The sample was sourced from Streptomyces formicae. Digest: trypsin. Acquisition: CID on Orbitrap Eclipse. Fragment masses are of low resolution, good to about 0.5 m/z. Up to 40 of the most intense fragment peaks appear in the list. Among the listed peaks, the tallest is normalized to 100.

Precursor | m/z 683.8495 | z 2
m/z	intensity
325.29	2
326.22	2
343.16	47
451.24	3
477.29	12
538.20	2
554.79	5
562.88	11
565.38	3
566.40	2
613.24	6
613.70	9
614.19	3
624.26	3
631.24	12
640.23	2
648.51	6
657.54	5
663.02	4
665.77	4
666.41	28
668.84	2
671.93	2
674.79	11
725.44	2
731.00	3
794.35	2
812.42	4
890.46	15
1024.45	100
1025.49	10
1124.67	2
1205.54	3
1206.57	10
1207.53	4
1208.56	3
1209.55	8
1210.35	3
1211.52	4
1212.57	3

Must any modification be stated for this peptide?
Reportable modification: yes; a TMTpro tag on the N-terminus.

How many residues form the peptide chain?
10 residues long.

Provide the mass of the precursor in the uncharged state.
With 1.00728 as the proton mass, (m/z − 1.00728) × 2 = 1365.684 Da.

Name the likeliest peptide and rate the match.
(+304.21)-GDFTSPDPAR
Reliability: secure, 99%

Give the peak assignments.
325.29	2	y3-H2O
326.22	2	y3-NH3
343.16	47	y3
451.24	3	n/a
477.29	12	b2
538.20	2	y5-NH3
554.79	5	n/a
562.88	11	n/a
565.38	3	n/a
566.40	2	n/a
613.24	6	n/a
613.70	9	n/a
614.19	3	n/a
624.26	3	n/a
631.24	12	n/a
640.23	2	n/a
648.51	6	n/a
657.54	5	n/a
663.02	4	n/a
665.77	4	n/a
666.41	28	n/a
668.84	2	n/a
671.93	2	n/a
674.79	11	prec-H2O 2+
725.44	2	n/a
731.00	3	n/a
794.35	2	b5-H2O
812.42	4	b5
890.46	15	y8
1024.45	100	b7
1025.49	10	b7 isotope
1124.67	2	n/a
1205.54	3	n/a
1206.57	10	n/a
1207.53	4	n/a
1208.56	3	n/a
1209.55	8	n/a
1210.35	3	n/a
1211.52	4	n/a
1212.57	3	n/a

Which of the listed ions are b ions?
b2, b5 and b7.

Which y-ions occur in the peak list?
y3 and y8.

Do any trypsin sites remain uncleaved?
None were missed.

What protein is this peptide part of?
Transcriptional regulator, TetR family (KY5_2602, A0A291Q772), residues 142 to 151.